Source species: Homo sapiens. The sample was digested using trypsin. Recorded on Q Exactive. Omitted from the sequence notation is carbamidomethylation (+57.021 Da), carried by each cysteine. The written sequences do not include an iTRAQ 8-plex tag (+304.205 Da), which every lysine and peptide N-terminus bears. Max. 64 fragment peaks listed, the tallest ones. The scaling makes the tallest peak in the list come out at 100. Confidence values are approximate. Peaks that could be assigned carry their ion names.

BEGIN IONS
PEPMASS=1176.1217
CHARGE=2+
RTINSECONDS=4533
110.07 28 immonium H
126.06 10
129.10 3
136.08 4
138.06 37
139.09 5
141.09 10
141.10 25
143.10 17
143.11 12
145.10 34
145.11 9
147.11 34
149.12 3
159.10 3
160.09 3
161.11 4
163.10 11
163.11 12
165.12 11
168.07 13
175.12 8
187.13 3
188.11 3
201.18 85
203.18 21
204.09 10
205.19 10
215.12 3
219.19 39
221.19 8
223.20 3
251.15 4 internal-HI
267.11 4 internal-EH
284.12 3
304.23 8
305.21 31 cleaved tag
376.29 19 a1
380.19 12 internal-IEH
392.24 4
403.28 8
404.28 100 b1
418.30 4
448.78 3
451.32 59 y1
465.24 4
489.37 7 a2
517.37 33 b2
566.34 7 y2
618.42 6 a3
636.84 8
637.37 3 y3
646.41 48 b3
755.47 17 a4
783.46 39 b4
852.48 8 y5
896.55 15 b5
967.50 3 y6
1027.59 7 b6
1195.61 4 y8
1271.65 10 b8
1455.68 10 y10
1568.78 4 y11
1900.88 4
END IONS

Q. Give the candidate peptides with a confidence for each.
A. VIEHIMEDLDTNADK
P(correct): 0.99
Other candidates: none in contention

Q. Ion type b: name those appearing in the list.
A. b1, b2, b3, b4, b5, b6 and b8.

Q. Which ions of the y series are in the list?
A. y1, y2, y3, y5, y6, y8, y10 and y11.

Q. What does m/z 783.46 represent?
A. Identity of m/z 783.46: b4 - the first 4 residues (VIEH), charge 1+.